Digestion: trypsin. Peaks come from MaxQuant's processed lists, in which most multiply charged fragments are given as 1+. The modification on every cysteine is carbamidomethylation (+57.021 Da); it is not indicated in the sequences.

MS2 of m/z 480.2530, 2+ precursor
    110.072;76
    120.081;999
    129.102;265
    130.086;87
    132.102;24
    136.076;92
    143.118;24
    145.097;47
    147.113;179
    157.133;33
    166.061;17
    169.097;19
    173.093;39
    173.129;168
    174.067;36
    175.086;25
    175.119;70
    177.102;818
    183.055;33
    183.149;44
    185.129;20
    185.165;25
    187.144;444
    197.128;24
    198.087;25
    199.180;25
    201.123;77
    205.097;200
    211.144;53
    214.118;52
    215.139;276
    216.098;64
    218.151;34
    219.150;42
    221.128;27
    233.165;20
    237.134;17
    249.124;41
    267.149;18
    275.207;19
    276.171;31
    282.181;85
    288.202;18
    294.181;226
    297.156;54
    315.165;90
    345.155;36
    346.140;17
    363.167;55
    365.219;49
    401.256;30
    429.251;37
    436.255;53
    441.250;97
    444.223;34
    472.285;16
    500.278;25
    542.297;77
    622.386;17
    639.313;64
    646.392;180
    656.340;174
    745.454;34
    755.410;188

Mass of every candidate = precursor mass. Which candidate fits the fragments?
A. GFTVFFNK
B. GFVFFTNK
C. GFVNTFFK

C: GFVNTFFK. The b and y ion matches total 3 for A, 4 for B and 7 for C.

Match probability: 99%
Labelled peaks: 120.081 [F immonium]; 177.102 [a2]; 129.102 [y1-H2O]; 294.181 [y2]; 205.097 [b2]; 755.410 [y6]; 147.113 [y1]; 656.340 [y5]; 441.250 [y3]; 315.165 [VNT internal]; 130.086 [y1-NH3]; 542.297 [y4]; 216.098 [NT internal]; 639.313 [y5-NH3]; 363.167 [NTF internal]; 297.156 [VNT-H2O internal]; 214.118 [VN internal]; 249.124 [TF internal]; 345.155 [NTF-H2O internal]; 276.171 [a3]; 221.128 [TF-CO internal]; 198.087 [NT-H2O internal]